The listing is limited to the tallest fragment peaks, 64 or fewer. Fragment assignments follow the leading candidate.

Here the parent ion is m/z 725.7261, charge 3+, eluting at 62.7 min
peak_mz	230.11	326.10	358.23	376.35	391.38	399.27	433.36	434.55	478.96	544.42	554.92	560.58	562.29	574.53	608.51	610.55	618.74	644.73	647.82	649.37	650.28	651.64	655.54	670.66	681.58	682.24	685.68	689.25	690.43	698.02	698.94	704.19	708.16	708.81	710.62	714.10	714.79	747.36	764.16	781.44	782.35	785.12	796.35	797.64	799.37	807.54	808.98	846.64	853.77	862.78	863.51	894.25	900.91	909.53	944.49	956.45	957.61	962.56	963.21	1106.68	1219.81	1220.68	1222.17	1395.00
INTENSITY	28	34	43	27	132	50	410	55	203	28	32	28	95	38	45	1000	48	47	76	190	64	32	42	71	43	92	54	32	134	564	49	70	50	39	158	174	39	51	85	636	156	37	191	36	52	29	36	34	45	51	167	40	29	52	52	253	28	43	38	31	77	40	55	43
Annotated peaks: 376.35 (y1 +K[TMT6plex]), 433.36 (y2 +G), 562.29 (y3 +E), 649.37 (y4 +S), 796.35 (y5 +F), 956.45 (y6 +C[Carbamidomethyl]), 478.96 (y6 2+), 698.02 (y10 2+), 747.36 (y11 2+ +V), 909.53 (y14 2+ +PLN), 682.24 (b4), 781.44 (b5 +V), 391.38 (b5 2+), 1106.68 (b8 +PNN), 1219.81 (b9 +L), 610.55 (b9 2+), 690.43 (b10 2+ +C[Carbamidomethyl]), 764.16 (b11 2+ +F), 807.54 (b12 2+ +S), 434.55 (y2 iso1), 650.28 (y4 iso1), 782.35 (b5 iso1), 957.61 (y6 iso1), 1220.68 (b9 iso1)
Plausible peptides:
1. [TMT6plex]-QPLNVPNNLC[Carbamidomethyl]FSEGK[TMT6plex]	0.99
Chemical formula: C90[13C]8H157N23[15N]2O28S
Precursor mass error: +0.2 ppm
Matched intensity: 69%
Taxon: Mus musculus

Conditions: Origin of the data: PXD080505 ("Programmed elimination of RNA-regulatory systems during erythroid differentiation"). Species listed for the study: Homo sapiens and Mus musculus. Sample conditions: material: sorted blood reticulocytes; method: TMT multiplexed, SPS-MS3 with FAIMS; fraction: BPRP fraction 09. Proteolysis was carried out with trypsin. Dissociation method: CID. Expect fragment mass errors of up to 0.5 m/z.